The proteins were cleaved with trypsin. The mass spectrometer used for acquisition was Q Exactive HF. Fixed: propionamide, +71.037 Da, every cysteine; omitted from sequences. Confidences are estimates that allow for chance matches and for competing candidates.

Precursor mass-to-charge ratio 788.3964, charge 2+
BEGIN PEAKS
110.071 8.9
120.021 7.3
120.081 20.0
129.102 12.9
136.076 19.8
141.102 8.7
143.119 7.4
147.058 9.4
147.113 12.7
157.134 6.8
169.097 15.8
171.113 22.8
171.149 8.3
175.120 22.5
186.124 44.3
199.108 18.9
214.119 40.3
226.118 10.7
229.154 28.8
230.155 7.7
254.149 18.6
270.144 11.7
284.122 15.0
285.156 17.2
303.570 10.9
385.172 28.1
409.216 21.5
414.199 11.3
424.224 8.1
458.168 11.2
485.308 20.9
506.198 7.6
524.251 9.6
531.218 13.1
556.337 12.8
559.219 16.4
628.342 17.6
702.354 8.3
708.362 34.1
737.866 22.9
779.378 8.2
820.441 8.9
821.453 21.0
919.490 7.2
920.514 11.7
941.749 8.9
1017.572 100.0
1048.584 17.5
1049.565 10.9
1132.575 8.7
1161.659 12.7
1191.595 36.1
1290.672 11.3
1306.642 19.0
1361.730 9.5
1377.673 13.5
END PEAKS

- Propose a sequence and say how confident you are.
  TPADCPVIAIDSFR - 99%

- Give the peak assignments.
  175.120 [y1+ +R] | 409.216 [y3+ +SF] | 524.251 [y4+ +D] | 708.362 [y6+ +AI] | 821.453 [y7+ +I] | 920.514 [y8+ +V] | 1017.572 [y9+ +P] | 1306.642 [y11+ +DC] | 1377.673 [y12+ +A] | 737.866 [y13++ +P] | 199.108 [b2+ +TP] | 270.144 [b3+ +A] | 385.172 [b4+ +D] | 559.219 [b5+ +C] | 171.113 [a2+] | 779.378 [prec-H2O++] | 141.102 [int. PA-CO] | 169.097 [int. PA] | 284.122 [int. PAD] | 458.168 [int. PADC] | 120.081 [immonium F]